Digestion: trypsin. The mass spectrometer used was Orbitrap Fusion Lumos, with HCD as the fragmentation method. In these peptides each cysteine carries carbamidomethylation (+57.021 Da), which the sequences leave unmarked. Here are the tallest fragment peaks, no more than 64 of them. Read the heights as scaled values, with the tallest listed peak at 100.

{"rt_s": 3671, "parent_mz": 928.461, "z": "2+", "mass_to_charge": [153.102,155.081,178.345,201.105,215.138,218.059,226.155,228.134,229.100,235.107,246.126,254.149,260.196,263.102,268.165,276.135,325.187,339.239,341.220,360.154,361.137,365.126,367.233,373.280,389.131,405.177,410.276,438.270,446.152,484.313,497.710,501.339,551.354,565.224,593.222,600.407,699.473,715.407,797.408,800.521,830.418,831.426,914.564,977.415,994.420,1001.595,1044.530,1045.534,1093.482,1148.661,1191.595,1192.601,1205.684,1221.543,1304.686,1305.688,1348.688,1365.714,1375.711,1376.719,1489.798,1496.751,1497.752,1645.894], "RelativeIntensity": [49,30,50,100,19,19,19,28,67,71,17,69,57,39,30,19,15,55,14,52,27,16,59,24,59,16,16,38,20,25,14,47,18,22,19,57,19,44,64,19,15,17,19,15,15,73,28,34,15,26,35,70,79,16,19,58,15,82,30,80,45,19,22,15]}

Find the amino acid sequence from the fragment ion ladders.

Taking the precursor at m/z 928.461 with its charge of 2+, we get a neutral mass of 1854.907 Da.

y ladder (C-terminus first), start = water + proton (19.018):
y2 260.196: +241.178 = a mass that would fit K + L/I
y3 373.280: +113.084 = L/I
y4 501.339: +128.059 = Q
y5 600.407: +99.068 = V
y6 699.473: +99.066 = V
y7 800.521: +101.048 = T
y8 914.564: +114.043 = N
y9 1001.595: +87.031 = S
y10 1148.661: +147.066 = F
y11 1205.684: +57.023 = G
y12 1365.714: +160.030 = C(+57.02)
y13 1496.751: +131.037 = M
The whole peptide (MH+) lies 359.16 above the last y ion, matching a gap that this step does not resolve

b series, reading in from the N-terminus, initial value a proton (1.007):
b2 263.102: +262.095 = a mass that would fit D + F, or M + M
b3 360.154: +97.052 = P

So far the sequence reads [gap 262.095]PMCGFSNTVVQL[gap 241.178], with masses in place of the unread parts. Each L may be isoleucine.

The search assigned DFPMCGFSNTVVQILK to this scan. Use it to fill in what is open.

262.095 = DF (calculated 262.095)
241.178 = LK (calculated 241.179)
Peptide mass: 1854.901 Da (calculated).

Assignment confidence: 0.99
Peaks accounted for:
235.107 a2+
260.196 y2+
263.102 b2+
341.220 internal VQI
360.154 b3+
365.126 internal CGF
373.280 y3+
389.131 internal PMC
446.152 internal PMCG
484.313 y4-NH3+
501.339 y4+
593.222 internal PMCGF
600.407 y5+
699.473 y6+
797.408 y14++
800.521 y7+
914.564 y8+
1001.595 y9+
1148.661 y10+
1205.684 y11+
1348.688 y12-NH3+
1365.714 y12+
1496.751 y13+
1497.752 y13+ M+1